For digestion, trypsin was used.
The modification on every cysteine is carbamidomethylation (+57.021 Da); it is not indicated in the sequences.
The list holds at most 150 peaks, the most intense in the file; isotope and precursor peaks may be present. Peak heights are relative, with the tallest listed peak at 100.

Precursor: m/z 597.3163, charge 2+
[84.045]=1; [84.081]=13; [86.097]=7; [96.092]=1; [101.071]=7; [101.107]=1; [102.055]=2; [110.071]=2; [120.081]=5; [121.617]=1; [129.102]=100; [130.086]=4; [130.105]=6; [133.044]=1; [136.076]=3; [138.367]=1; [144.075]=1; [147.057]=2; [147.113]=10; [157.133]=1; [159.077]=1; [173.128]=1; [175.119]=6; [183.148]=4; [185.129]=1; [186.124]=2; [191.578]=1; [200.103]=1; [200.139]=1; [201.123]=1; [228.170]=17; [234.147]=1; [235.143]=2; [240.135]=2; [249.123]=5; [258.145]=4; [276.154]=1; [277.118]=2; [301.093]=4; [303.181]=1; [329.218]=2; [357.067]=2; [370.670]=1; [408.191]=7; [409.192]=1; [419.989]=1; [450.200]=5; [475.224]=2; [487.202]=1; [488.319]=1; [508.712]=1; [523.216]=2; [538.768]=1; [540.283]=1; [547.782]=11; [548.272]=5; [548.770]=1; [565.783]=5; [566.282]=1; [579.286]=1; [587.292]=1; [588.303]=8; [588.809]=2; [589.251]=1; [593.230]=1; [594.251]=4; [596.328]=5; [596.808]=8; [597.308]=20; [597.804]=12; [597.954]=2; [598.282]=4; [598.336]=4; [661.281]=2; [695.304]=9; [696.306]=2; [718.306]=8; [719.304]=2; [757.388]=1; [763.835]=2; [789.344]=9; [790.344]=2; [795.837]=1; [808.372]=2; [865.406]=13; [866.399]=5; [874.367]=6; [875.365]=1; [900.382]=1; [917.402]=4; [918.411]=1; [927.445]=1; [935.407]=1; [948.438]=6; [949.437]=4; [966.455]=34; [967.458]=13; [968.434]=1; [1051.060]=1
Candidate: VKTGLTADCTK, very strong
Elemental formula: C49H88N14O18S
Explained intensity: 62%
Bond coverage: 8 of 10
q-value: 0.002
Measured neutral mass: 1192.618 Da
Ions assigned:
84.081 immonium K-NH3
86.097 immonium L/I
101.107 immonium K
129.102 y1-H2O
130.086 y1-NH3
130.105 y1-H2O isotope
133.044 immonium C(cam)
147.113 y1
228.170 b2
329.218 b3
408.191 y3
409.192 y3 isotope
475.224 y9-NH3++
523.216 y4
538.768 y10-H2O++
547.782 y10++
588.303 p-H2O++
588.809 p-H2O++ isotope
594.251 y5
597.308 p++
695.304 y6
696.306 y6 isotope
865.406 y8
948.438 y9-H2O
949.437 y9-H2O isotope
966.455 y9
967.458 y9 isotope